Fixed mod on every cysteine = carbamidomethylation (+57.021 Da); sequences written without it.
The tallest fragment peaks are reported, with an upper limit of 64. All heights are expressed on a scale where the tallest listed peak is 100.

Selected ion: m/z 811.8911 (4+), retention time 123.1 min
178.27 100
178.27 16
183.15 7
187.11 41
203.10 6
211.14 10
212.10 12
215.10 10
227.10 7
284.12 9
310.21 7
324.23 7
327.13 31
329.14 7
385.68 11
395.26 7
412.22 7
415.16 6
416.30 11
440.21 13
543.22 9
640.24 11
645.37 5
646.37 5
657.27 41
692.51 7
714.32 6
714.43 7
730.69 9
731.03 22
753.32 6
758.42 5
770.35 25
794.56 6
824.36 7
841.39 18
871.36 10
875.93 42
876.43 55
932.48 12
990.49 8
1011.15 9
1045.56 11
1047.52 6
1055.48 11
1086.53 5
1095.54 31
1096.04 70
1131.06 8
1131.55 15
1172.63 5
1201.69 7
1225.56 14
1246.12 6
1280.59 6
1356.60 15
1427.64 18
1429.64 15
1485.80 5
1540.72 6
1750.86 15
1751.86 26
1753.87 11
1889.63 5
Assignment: DVPEGMQNLAPNDLPLLAMEYCQGGDLRK
Probability: 0.90
Modifications: only the fixed ones
Calculated mass: 3243.5363 Da
Precursor mass error: -0.3 ppm
Bonds covered: 12 of 28
Organism: Homo sapiens
Assigned peaks:
mz,ion
416.30,y(3)+
645.37,y(6)+
1225.56,y(10)+
1356.60,y(11)+
1427.64,y(12)+
714.32,y(12)++
1540.72,y(13)+
1750.86,y(15)+
875.93,y(15)++
932.48,y(16)++
1095.54,y(19)++
730.69,y(19)+++
1131.06,y(20)++
215.10,b(2)+
871.36,b(8)+
1055.48,b(10)+
1086.53,y(19)-H2O++
187.11,a(2)+
284.12,PEG internal
324.23,LPL internal
327.13,PND internal
395.26,PLLA internal
415.16,PEGM internal
440.21,PNDL internal
543.22,PEGMQ internal
657.27,PEGMQN internal
731.03,y(19)+++ iso1
876.43,y(15)++ iso1
1096.04,y(19)++ iso1
1131.55,y(20)++ iso1
1751.86,y(15)+ iso1

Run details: The sample was taken from Homo sapiens. Sample conditions: material: recombinant IKKbeta with IkBalpha peptide. Digestion of the proteins employed trypsin. Acquisition was done on Orbitrap Fusion Lumos.